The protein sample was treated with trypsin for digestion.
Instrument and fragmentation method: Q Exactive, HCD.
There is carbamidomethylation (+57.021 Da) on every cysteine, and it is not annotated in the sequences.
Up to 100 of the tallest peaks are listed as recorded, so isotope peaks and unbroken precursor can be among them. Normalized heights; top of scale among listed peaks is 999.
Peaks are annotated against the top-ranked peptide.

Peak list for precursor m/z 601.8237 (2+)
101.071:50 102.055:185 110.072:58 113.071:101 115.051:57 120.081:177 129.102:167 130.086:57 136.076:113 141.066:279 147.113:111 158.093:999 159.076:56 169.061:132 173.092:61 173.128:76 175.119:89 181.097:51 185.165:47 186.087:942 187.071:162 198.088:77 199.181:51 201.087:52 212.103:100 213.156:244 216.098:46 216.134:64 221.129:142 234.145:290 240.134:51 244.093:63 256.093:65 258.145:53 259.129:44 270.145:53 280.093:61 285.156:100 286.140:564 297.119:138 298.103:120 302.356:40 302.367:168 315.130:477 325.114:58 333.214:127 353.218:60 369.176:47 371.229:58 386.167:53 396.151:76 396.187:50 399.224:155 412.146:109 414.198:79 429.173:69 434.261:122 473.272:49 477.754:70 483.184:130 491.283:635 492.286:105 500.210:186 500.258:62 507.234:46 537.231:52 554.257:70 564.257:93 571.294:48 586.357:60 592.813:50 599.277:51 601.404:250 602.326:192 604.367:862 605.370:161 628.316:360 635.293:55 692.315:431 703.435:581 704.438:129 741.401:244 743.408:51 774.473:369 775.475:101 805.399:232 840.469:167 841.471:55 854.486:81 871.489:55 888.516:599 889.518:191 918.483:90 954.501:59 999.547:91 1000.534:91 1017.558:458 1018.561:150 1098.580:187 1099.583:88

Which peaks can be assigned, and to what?
147.113 y1, 234.145 y2, 333.214 y3, 434.261 y4, 491.283 y5, 604.367 y6, 703.435 y7, 774.473 y8, 888.516 y9, 1017.558 y10, 186.087 b2, 315.130 b3, 429.173 b4, 500.210 b5, 599.277 b6, 129.102 y1-H2O, 130.086 y1-NH3, 216.134 y2-H2O, 473.272 y5-H2O, 586.357 y6-H2O, 871.489 y9-NH3, 999.547 y10-H2O, 1000.534 y10-NH3, 169.061 b2-NH3, 297.119 b3-H2O, 298.103 b3-NH3, 412.146 b4-NH3, 483.184 b5-NH3, 158.093 a2, 592.813 parent-H2O++, 141.066 int. GT-H2O, 159.076 int. GT, 173.092 int. AE-CO, 201.087 int. AE, 216.098 int. EN-CO, 240.134 int. GTV-H2O, 244.093 int. EN, 258.145 int. GTV, 285.156 int. NAV, 371.229 int. VIGT, 386.167 int. AENA, 414.198 int. ENAV, 102.055 imm. E, 492.286 y5 isotope, 605.370 y6 isotope, 704.438 y7 isotope, 775.475 y8 isotope, 889.518 y9 isotope, 1018.561 y10 isotope

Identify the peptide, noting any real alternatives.
NAENAVIGTVSK
Confidence: 99%

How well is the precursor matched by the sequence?
Calc. m/z 601.8224, error +2.1 ppm.

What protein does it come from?
Chemiosmotic efflux system protein A-like protein (ceaA, Q8RNQ8), residues 277 to 288; it is shared, with other genes numbering 2.

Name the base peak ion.
The peak at m/z 158.093 is a2: the first 2 residues (NA), charge 1+, minus CO.

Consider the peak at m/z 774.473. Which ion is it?
m/z 774.473 is assigned as y8, that is, the last 8 residues (AVIGTVSK), charge 1+.